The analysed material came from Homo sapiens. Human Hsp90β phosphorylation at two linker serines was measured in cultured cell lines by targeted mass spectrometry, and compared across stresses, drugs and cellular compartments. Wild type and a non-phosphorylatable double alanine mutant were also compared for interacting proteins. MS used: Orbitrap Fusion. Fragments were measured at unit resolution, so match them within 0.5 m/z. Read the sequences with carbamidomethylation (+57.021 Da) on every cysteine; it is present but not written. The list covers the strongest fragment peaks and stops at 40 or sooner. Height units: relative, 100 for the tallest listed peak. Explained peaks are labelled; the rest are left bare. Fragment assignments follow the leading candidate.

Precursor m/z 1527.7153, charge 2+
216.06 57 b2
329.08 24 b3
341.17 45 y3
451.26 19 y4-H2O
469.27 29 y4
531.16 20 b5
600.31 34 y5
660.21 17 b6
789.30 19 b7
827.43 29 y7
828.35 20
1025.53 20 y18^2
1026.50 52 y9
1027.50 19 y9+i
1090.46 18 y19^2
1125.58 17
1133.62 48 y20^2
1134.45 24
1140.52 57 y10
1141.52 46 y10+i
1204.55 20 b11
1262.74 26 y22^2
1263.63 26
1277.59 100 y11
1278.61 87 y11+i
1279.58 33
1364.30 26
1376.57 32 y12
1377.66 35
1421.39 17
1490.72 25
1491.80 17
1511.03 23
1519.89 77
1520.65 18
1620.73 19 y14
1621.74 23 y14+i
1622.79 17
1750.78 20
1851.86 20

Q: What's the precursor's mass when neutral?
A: First m/z − 1.00728, then × 2: 3053.416 Da.

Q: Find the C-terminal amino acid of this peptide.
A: Lysine, K.

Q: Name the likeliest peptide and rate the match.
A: TNISDEESEQATEMLVHNAQNLMQSVK(+8) (0.99)

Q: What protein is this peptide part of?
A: Vinculin (VCL, P18206), residues 1077 to 1103.

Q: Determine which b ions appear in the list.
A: b2, b3, b5, b6, b7 and b11.